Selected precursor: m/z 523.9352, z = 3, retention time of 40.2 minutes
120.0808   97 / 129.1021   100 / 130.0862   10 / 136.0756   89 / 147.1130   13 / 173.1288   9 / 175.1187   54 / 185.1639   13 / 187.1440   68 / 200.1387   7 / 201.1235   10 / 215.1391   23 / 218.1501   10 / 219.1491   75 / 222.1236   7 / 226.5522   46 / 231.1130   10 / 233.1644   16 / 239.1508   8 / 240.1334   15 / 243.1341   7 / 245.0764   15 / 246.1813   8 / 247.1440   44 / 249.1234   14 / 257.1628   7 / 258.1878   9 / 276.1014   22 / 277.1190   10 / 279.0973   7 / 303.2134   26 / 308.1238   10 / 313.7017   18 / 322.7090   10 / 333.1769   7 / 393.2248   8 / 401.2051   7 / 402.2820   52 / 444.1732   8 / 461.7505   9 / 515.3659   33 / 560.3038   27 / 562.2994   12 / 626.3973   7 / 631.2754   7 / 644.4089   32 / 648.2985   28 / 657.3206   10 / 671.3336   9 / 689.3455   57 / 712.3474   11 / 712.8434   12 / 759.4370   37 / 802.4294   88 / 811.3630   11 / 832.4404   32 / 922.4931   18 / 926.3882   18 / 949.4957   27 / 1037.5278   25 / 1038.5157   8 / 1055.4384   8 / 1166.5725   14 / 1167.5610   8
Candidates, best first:
1. KQFEDYDELVKR | 99%
PTMs: none
Bonds covered: 10 of 11
Source protein: DNA mismatch repair protein MutL (CBS1_07410, A0ABX5QT01)
Position in protein: 310-321
Precursor neutral mass: 1568.784 Da
Residues the ladder does not order: K1-Q2
Peaks accounted for:
175.1187 y1
303.2134 y2
402.2820 y3
515.3659 y4
258.1878 y4++
644.4089 y5
322.7090 y5++
759.4370 y6
922.4931 y7
461.7505 y7++
1037.5278 y8
1166.5725 y9
657.3206 y10++
257.1628 b2
648.2985 b5
811.3630 b6
926.3882 b7
1055.4384 b8
626.3973 y5-H2O
313.7017 y5-H2O++
712.3474 y11-H2O++
712.8434 y11-NH3++
239.1508 b2-H2O
240.1334 b2-NH3
120.0808 b2-H2O++
631.2754 b5-NH3
689.3455 b11-H2O++
215.1391 int(EL-CO)
243.1341 int(EL)
245.0764 int(ED)
249.1234 int(FE-CO)
277.1190 int(FE)
279.0973 int(DY)
136.0756 Y immonium

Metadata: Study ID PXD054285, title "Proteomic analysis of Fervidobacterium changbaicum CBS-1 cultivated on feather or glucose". The sample was prepared from Fervidobacterium changbaicum. Recorded for this sample: strain: CBS-1; genome: CP026721. Protease used: trypsin. Run on Orbitrap Exploris 480.